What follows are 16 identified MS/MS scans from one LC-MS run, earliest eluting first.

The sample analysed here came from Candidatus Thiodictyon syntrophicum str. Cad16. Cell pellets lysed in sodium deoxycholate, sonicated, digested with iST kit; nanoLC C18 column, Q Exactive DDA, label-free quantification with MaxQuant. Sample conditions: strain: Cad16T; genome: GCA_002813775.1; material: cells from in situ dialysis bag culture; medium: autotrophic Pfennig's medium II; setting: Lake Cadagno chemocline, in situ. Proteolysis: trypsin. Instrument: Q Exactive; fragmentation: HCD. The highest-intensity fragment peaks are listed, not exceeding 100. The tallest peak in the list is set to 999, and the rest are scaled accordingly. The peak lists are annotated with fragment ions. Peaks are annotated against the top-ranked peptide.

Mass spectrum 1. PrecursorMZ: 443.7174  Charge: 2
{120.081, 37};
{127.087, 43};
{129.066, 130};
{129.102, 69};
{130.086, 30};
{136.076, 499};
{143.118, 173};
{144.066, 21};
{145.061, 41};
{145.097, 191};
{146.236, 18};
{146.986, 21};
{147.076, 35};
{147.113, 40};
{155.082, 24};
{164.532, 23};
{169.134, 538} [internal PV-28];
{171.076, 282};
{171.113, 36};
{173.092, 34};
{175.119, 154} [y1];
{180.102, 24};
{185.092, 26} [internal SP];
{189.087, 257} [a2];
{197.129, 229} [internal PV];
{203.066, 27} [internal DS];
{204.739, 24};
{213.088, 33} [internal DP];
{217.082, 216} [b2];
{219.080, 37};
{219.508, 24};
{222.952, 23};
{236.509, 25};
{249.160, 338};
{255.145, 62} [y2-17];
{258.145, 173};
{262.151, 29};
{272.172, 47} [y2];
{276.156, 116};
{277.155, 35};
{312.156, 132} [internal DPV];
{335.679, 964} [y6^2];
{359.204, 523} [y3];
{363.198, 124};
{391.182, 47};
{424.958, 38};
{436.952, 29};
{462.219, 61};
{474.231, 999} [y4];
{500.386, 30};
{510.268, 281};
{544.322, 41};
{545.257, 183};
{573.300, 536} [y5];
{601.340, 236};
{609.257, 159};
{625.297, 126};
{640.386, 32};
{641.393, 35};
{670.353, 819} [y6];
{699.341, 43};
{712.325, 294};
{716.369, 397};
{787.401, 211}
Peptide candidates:
  TDPVDSPR 99%
Precursor mass error: +1.2 ppm

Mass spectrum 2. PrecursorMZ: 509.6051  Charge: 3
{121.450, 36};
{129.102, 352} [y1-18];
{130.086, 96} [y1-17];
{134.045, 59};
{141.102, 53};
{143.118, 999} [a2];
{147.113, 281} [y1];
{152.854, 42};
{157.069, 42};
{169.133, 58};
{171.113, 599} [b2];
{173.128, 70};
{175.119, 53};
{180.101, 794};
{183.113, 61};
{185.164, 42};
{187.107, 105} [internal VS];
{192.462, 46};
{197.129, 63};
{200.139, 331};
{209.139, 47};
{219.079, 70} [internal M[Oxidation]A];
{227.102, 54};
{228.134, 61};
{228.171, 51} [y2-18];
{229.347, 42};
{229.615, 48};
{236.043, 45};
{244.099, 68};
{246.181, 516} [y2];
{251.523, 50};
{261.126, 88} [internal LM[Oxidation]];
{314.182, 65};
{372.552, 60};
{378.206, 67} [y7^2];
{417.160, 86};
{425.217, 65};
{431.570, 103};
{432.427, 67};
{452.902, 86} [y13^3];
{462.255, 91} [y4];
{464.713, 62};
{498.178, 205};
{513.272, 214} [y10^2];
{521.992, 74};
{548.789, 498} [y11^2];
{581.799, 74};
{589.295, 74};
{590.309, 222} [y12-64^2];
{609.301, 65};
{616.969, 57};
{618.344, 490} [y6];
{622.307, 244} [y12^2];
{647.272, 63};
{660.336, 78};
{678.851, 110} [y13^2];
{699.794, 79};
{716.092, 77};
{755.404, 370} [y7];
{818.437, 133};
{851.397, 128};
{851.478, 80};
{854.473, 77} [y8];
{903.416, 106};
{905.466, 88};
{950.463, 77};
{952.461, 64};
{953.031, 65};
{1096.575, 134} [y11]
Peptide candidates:
  AVLM[Oxidation]AGNVHGVSEVK 99%
Precursor mass error: +0.8 ppm

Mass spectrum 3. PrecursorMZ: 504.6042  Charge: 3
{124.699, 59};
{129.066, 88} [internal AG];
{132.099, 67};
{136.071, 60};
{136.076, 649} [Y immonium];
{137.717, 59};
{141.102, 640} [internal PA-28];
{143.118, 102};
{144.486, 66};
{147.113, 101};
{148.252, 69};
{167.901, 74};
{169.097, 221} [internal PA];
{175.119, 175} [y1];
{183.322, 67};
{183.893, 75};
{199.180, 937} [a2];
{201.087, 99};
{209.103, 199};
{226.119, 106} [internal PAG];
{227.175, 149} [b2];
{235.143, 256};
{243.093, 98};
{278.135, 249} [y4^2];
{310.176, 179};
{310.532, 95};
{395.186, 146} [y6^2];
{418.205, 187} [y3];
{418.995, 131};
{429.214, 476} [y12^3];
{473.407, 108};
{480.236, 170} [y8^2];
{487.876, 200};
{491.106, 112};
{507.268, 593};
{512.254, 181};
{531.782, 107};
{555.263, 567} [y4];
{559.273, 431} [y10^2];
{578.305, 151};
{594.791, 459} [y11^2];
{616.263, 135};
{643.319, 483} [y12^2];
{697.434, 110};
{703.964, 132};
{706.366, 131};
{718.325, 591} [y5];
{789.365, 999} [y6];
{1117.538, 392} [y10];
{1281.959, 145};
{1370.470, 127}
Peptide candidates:
  LIPAGTGLAYHNER 99%
Precursor mass error: +1.0 ppm
Another precursor seems to contribute: AHINAAQYEAMYK, charge 3, m/z 503.91; its peaks: y1 147.113, b2 209.103, y2 310.176, b5 507.268, y4 512.254, b6 578.305, b7 706.366

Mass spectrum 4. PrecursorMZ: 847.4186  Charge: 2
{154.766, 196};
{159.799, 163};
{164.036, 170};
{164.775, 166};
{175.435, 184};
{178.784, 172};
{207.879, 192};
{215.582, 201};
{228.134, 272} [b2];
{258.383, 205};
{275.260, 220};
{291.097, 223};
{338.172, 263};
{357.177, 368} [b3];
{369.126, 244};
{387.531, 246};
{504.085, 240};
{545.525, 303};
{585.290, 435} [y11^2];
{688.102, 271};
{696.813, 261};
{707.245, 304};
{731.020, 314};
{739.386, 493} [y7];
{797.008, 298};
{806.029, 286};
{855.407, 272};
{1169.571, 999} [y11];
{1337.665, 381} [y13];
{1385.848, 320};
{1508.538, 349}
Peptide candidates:
  LNEPAPAFDAPTTHGR 90%
Precursor mass error: +0.4 ppm

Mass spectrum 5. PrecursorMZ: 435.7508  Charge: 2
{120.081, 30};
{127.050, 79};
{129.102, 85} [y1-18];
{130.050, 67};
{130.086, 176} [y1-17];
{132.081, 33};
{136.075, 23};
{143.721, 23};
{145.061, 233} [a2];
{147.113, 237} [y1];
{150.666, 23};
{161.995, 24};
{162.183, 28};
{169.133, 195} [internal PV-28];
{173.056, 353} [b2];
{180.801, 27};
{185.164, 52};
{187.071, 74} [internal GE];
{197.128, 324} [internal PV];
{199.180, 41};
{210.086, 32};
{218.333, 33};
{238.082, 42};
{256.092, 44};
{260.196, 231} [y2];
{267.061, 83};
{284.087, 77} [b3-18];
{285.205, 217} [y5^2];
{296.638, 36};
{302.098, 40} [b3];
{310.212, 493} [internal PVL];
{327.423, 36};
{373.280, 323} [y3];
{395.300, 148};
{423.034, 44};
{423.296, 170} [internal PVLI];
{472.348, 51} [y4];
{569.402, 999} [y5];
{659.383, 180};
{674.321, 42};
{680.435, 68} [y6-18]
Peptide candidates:
  DGEPVLIK 99%
Precursor mass error: +1.4 ppm

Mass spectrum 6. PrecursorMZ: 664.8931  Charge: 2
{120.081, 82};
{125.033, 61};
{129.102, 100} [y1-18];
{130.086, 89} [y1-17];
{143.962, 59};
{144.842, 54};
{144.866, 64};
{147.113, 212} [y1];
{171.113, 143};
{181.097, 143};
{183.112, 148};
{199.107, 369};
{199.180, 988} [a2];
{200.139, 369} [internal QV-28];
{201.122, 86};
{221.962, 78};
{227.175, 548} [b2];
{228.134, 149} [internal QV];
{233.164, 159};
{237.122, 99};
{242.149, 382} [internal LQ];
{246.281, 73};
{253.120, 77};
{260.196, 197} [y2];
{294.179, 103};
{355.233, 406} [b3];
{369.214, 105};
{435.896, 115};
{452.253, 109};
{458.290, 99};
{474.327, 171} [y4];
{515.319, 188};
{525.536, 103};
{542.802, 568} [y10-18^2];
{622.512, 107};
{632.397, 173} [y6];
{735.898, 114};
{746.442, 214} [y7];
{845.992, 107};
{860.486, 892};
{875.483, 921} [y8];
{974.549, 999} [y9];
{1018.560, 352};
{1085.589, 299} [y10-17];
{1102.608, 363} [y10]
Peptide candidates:
  LLQVENGTTILK 99%
Precursor mass error: +0.4 ppm

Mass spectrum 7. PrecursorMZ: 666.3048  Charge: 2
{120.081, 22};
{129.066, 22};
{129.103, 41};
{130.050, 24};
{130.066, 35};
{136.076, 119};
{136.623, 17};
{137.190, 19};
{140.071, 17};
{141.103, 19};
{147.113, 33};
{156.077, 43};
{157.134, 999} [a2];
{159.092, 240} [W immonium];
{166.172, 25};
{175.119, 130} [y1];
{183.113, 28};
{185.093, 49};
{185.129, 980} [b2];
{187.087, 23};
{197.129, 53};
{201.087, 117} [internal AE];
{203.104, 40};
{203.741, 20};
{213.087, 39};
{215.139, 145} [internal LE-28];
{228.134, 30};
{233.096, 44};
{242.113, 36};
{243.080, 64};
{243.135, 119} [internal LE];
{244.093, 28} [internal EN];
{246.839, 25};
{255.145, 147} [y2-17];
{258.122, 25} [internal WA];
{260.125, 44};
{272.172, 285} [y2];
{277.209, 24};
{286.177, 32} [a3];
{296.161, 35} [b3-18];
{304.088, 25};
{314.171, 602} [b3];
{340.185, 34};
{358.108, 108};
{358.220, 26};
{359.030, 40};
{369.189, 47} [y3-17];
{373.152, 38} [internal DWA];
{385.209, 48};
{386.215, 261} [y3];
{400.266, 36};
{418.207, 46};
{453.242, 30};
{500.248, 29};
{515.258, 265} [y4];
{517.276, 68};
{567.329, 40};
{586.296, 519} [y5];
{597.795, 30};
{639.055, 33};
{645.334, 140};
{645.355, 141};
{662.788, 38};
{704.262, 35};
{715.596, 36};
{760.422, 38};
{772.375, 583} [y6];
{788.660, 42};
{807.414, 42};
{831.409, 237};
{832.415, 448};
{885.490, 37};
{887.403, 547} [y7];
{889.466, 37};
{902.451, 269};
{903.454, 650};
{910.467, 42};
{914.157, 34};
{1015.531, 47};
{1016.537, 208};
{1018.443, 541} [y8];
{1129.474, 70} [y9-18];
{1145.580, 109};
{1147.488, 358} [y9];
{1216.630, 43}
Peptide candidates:
  ALEMDWAENPR 99%
Precursor mass error: -1.9 ppm
Another precursor seems to contribute: LAEIAWQVNER, charge 2, m/z 664.85; its peaks: y3 418.207, y4 517.276, y5 645.334, y6 831.409, y7 902.451, y8 1015.531

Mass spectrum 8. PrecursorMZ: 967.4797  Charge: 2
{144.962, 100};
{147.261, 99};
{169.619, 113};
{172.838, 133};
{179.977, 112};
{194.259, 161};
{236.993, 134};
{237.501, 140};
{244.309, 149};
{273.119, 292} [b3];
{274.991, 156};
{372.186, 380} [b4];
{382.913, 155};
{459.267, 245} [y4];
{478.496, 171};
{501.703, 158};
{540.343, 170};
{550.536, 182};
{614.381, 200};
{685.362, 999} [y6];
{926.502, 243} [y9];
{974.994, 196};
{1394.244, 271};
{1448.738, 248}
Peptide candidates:
  SGQVVDQFM[Oxidation]GALPEGQVR 90%
Precursor mass error: +4.4 ppm

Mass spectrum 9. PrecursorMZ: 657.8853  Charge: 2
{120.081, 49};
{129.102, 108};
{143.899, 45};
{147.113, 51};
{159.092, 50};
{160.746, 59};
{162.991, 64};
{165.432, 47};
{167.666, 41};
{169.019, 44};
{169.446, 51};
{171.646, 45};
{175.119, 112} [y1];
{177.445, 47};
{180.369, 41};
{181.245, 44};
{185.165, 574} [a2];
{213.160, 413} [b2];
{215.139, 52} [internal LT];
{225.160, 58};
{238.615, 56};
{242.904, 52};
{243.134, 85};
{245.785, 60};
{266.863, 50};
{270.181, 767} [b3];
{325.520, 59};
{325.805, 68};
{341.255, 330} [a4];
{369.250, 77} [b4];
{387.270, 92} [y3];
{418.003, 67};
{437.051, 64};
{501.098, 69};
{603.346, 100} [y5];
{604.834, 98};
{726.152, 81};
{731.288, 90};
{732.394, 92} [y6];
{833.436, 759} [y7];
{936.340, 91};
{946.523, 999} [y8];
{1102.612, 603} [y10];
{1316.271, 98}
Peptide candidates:
  VLGVLTETDVLR 99%
Precursor mass error: +0.4 ppm

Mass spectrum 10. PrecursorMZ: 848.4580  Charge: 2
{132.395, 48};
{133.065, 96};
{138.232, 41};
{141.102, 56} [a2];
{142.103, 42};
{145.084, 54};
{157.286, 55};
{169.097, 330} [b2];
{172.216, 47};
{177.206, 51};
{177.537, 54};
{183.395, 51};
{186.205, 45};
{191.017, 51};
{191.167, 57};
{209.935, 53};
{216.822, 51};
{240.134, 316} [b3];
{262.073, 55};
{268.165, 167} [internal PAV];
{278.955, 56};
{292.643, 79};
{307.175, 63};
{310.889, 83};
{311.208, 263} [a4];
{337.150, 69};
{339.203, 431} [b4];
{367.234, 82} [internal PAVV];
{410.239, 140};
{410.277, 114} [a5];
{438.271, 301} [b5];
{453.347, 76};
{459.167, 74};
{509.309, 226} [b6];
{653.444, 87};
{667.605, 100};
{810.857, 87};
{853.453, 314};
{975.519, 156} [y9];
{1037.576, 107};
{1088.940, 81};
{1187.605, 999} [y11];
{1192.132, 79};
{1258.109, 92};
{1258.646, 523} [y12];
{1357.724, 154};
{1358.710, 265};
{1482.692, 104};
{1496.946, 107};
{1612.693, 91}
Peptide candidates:
  APAVVAPDFPLATAAER 90%
Precursor mass error: +1.3 ppm

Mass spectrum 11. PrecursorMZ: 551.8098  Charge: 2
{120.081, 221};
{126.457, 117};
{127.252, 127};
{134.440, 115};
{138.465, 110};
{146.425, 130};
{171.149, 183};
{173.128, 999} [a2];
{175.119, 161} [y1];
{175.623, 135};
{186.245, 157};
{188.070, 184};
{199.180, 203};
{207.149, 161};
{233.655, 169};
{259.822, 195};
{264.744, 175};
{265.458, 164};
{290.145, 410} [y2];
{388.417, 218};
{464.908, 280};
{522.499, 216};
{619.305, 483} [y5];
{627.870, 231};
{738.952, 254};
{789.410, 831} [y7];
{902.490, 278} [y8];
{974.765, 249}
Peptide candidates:
  SLLGLITDDR 99%
Precursor mass error: +1.9 ppm

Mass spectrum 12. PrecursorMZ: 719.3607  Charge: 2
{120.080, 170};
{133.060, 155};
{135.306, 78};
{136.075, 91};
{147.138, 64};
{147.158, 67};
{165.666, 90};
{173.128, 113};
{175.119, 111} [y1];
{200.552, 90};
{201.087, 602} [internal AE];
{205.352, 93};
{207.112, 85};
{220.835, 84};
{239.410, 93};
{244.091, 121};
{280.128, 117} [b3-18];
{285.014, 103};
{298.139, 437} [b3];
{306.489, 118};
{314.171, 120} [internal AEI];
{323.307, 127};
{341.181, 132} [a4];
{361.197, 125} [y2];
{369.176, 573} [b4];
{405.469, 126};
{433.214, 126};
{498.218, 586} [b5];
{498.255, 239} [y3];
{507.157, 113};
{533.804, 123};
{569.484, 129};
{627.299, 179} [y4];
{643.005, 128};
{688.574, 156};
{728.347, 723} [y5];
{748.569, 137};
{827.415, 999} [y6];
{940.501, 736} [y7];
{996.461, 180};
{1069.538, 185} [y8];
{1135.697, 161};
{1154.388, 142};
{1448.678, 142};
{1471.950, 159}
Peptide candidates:
  [Gln->pyro-Glu]-QSVAEIVTEHWR 99%
Precursor mass error: +1.4 ppm

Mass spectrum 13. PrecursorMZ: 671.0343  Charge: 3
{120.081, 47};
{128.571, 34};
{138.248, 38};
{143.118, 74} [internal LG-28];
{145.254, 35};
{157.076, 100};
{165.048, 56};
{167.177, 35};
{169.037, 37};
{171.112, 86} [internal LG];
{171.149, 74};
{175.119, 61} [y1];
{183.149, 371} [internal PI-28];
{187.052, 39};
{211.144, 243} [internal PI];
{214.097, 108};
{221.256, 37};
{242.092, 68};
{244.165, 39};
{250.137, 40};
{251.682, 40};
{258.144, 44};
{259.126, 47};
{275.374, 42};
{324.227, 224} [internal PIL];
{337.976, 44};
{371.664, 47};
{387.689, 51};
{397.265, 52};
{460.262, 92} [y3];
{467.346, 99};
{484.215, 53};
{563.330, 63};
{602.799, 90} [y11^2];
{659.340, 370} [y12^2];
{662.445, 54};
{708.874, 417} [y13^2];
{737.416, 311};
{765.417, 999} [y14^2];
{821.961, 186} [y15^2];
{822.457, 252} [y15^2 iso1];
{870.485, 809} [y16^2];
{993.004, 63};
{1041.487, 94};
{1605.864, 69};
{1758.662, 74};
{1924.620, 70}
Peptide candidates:
  GDVPILVLTGALGETDRER 90%
Precursor mass error: +3.2 ppm

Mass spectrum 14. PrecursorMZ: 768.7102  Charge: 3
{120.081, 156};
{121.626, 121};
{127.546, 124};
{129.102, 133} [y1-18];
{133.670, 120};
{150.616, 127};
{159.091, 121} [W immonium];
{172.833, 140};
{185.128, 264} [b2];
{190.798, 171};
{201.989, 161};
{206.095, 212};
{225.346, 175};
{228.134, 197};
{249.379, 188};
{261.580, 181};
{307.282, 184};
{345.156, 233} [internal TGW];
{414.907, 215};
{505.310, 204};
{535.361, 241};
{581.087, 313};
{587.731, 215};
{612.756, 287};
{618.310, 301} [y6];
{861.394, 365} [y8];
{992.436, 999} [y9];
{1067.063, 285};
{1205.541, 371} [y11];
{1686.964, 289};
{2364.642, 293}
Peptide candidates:
  LASQLTGWELNVMNEEEAAAK 90%
Precursor mass error: -0.7 ppm

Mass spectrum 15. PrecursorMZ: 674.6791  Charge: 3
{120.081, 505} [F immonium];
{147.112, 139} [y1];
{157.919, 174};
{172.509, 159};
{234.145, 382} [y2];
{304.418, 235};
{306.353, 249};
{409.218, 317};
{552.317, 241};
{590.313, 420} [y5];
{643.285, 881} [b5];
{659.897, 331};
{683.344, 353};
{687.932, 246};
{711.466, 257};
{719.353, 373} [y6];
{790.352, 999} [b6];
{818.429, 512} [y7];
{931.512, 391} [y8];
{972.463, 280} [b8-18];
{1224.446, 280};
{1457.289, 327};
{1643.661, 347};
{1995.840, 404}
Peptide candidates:
  HQYDVFISTLVENEISK 99%
Precursor mass error: +2.4 ppm

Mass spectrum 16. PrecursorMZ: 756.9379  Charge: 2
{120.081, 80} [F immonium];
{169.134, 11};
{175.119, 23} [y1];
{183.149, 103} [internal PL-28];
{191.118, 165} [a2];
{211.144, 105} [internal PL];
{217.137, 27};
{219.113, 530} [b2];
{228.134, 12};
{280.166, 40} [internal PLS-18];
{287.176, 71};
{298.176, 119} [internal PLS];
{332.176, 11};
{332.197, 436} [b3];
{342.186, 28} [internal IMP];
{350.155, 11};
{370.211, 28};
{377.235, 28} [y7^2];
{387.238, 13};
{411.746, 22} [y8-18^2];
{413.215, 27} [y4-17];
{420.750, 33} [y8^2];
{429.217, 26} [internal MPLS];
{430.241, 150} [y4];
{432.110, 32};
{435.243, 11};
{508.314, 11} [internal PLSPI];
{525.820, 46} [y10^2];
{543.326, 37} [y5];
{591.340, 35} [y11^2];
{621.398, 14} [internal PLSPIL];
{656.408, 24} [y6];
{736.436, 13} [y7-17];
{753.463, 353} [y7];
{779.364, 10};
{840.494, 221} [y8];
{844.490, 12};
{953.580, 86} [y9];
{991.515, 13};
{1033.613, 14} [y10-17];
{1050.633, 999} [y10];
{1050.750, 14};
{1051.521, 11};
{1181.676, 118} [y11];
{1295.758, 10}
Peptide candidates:
  AFIMPLSPILPASR 99%
Precursor mass error: +5.2 ppm